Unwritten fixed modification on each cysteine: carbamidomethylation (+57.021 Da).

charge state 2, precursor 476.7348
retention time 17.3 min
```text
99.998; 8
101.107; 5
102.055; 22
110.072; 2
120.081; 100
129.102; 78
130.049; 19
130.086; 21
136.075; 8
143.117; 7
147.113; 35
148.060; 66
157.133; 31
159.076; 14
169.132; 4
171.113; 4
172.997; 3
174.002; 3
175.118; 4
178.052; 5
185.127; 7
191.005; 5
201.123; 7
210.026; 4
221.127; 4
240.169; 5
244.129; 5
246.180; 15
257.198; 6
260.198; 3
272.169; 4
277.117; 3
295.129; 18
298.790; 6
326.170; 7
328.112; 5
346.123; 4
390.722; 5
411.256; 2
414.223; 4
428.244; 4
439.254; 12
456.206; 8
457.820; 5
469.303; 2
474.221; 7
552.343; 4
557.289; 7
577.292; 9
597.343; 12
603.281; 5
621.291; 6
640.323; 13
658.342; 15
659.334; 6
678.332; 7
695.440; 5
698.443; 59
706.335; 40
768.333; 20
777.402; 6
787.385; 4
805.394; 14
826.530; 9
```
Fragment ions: y1 148.060, y2 295.129, y6 768.333, b2 185.127, b4 428.244, b5 557.289, b6 658.342, b7 805.394, y1-H2O 130.049, y2-H2O 277.117, b6-H2O 640.323, b7-H2O 787.385, a2 157.133, int(DET-H2O) 328.112, int(DET) 346.123, Imm-K 101.107, Imm-E 102.055, Imm-F 120.081
Suggested sequence: ALKDETFE [fairly confident, 95%]
Mods: none; Calculated mass: 951.4549 Da; Share of listed intensity explained: 43%; Cleavages seen: 5 of 7; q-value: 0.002; Source protein: Cell wall-associated protease (wprA, P54423); Location: 96-103; Precursor neutral mass: 951.455 Da; Specificity: one end was not made by the enzyme; Stretches of unproven order: A1-L2, K3-D4

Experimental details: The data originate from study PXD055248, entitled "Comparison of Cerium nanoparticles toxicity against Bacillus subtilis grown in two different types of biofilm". This sample is of Bacillus subtilis origin. For digestion, trypsin was used. These spectra were measured on Q Exactive.